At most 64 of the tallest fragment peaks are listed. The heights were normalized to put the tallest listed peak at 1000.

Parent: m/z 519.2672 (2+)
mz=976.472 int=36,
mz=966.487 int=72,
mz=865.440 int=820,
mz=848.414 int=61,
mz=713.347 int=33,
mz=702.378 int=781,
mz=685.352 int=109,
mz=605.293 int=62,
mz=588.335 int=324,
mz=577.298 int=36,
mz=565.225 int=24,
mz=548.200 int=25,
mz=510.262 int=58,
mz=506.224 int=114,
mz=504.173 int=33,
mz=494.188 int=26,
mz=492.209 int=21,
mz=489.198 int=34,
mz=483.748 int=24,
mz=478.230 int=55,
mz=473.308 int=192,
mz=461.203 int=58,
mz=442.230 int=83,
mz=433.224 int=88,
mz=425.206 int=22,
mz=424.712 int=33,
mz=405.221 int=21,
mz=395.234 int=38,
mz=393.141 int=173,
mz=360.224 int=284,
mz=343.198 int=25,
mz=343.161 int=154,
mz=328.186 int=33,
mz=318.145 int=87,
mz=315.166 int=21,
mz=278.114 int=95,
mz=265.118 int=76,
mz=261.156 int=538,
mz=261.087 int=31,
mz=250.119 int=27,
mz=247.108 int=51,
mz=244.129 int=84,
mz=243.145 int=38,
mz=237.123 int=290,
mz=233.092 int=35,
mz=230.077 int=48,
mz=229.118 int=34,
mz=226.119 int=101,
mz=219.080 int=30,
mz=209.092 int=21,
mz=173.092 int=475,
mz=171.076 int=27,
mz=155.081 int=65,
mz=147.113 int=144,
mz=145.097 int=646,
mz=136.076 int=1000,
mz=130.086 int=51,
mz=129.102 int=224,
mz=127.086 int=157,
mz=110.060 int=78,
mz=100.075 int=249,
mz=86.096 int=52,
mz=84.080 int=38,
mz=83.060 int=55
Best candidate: ATYNDLVNK (prob. 99%)
Theoretical neutral mass: 1036.5189 Da
Mass error: +0.9 ppm
Residues the ladder does not order: none
Interpreted peaks: 147.113 y1, 261.156 y2, 360.224 y3, 473.308 y4, 588.335 y5, 702.378 y6, 865.440 y7, 433.224 y7^2+, 966.487 y8, 483.748 y8^2+, 173.092 b2, 565.225 b5, 129.102 y1-H2O, 130.086 y1-NH3, 243.145 y2-H2O, 244.129 y2-NH3, 343.198 y3-NH3, 685.352 y6-NH3, 848.414 y7-NH3, 424.712 y7-NH3^2+, 155.081 b2-H2O, 318.145 b3-H2O, 548.200 b5-NH3, 145.097 a2, 510.262 prec-H2O^2+, 229.118 int(DL), 230.077 int(ND), 237.123 int(TY-CO), 247.108 int(TY-H2O), 250.119 int(YN-CO), 265.118 int(TY), 278.114 int(YN), 328.186 int(DLV), 343.161 int(NDL), 393.141 int(YND), 442.230 int(NDLV), 494.188 int(TYND), 506.224 int(YNDL), 84.080 imm K-NH3, 86.096 imm L/I, 136.076 imm Y

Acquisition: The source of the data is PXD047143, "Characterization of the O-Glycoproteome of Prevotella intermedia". The sample was taken from Prevotella intermedia ATCC 25611 = DSM 20706. Prevotella intermedia was fractionated into membrane, soluble, detergent-extracted inner membrane and outer membrane vesicle samples to characterise its O-glycoproteome. Some membrane and vesicle samples were partially deglycosylated with trifluoromethanesulfonic acid. Proteins were separated by SDS-PAGE into 12 gel segments, digested and analysed by LC-MS/MS. Conditions of this sample: strain: ATCC 25611. Enzyme: trypsin. Mass spectrometer: Orbitrap Fusion Lumos.